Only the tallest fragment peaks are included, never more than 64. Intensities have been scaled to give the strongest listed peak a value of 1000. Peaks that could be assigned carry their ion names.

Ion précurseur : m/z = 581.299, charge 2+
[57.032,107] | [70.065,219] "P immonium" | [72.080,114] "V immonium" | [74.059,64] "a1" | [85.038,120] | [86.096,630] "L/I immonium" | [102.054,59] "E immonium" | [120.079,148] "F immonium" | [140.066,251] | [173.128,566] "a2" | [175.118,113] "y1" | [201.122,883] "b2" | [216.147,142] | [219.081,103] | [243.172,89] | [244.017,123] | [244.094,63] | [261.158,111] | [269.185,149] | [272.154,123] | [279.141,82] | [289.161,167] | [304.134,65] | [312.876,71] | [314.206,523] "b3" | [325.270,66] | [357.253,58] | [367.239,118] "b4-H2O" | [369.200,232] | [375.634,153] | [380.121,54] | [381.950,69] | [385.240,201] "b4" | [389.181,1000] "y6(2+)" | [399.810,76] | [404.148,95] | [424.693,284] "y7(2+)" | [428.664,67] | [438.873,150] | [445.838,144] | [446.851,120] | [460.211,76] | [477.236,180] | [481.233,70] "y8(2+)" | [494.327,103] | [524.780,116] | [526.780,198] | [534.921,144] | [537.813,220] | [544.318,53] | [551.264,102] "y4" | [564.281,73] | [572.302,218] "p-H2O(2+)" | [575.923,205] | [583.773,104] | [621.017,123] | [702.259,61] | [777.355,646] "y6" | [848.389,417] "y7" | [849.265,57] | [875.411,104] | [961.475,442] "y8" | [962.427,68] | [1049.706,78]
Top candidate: TVIAPENFDR
Posterior probability: 95%
Modifications: none
Elemental formula: C51H80N14O17
Theoretical neutral mass: 1160.5826 Da
Bond coverage: 5 of 9
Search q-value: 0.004
Source protein: Small ribosomal subunit protein eS1 (rps3AR, I3R3R3)
Protein positions: 17-26
Protein's organism: Haloferax mediterranei
Neutral mass: 1160.583 Da

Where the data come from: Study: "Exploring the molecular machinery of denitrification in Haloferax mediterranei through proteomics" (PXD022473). Sample source (organism): Haloferax mediterranei ATCC 33500. Digested with trypsin. The fragments were produced by CID.